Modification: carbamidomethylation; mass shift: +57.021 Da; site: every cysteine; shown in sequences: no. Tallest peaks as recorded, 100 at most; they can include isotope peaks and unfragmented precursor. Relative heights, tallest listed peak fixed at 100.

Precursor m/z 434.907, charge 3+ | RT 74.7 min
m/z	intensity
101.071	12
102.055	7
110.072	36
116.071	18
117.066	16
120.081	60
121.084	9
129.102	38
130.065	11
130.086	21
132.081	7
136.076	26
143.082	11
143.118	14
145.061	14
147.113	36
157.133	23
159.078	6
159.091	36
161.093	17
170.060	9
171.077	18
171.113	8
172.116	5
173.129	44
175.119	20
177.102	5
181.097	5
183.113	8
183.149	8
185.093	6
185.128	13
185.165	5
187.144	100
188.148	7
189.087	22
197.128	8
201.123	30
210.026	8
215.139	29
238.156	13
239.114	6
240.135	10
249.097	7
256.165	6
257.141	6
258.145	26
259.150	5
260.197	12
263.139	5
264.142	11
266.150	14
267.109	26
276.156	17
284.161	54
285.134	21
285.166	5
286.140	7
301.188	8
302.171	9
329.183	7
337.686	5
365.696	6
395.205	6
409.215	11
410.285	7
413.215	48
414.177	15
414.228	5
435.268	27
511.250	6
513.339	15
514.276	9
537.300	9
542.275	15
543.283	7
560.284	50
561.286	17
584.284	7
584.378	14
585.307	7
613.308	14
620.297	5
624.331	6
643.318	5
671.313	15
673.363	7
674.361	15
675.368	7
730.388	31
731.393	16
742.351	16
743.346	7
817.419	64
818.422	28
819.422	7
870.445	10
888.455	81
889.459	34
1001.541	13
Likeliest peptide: ISTLASGIFHEK (confidence 0.99)
Modifications: none
Elemental formula: C59H95N15O18
Backbone bonds with an ion: 10 of 11
From protein: EIF3j (DPMN_113577, A0A9D4QR47)
Residues: 181-192
Observed mass: 1301.699 Da
Order taken from the database: I1-S2
Peak identities: 102.06 (imm E), 110.07 (imm H), 117.07 (int. SG-CO), 120.08 (imm F), 121.08 (imm F iso1), 129.10 (y1-H2O), 130.09 (y1-NH3), 143.12 (int. GI-CO), 145.06 (int. SG), 147.11 (y1), 157.13 (int. LA-CO), 159.08 (int. AS), 161.09 (int. ST-CO), 171.08 (int. ST-H2O), 171.11 (int. GI), 173.13 (a2), 183.11 (b2-H2O), 185.13 (int. LA), 187.14 (int. TL-CO), 188.15 (int. TL-CO iso1), 189.09 (int. ST), 197.13 (int. TL-H2O), 201.12 (b2), 215.14 (int. TL), 239.11 (int. HE-CO), 249.10 (int. HE-H2O), 257.14 (int. FH-CO), 258.15 (y2-H2O), 259.15 (y2-H2O iso1), 267.11 (int. HE), 276.16 (y2), 284.16 (b3-H2O), 285.13 (int. FH), 285.17 (b3-H2O iso1), 286.14 (int. FH iso1), 302.17 (b3), 329.18 (int. LASG), 365.70 (y6++), 395.21 (y3-H2O), 409.22 (y7++), 413.22 (y3), 414.18 (int. FHE), 514.28 (b10++), 542.28 (y4-H2O), 543.28 (y4-H2O iso1), 560.28 (y4), 561.29 (y4 iso1), 673.36 (y5), 730.39 (y6), 731.39 (y6 iso1), 817.42 (y7), 818.42 (y7 iso1), 819.42 (y7 iso2), 870.45 (y8-H2O), 888.46 (y8), 889.46 (y8 iso1), 1001.54 (y9)

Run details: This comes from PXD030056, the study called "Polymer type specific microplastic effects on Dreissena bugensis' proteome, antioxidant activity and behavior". Sample organism: Dreissena rostriformis bugensis. Digestive gland lysed in urea/thiourea/CHAPS buffer, sonicated, reduced, alkylated and trypsin-digested in solution; nano-LC on PepMap C18 (50 cm) with 170 min gradient; Q Exactive HF-X data-dependent acquisition, top 15. Experimental condition: material: digestive gland. Proteins were digested with trypsin. Instrument used: Q Exactive HF-X.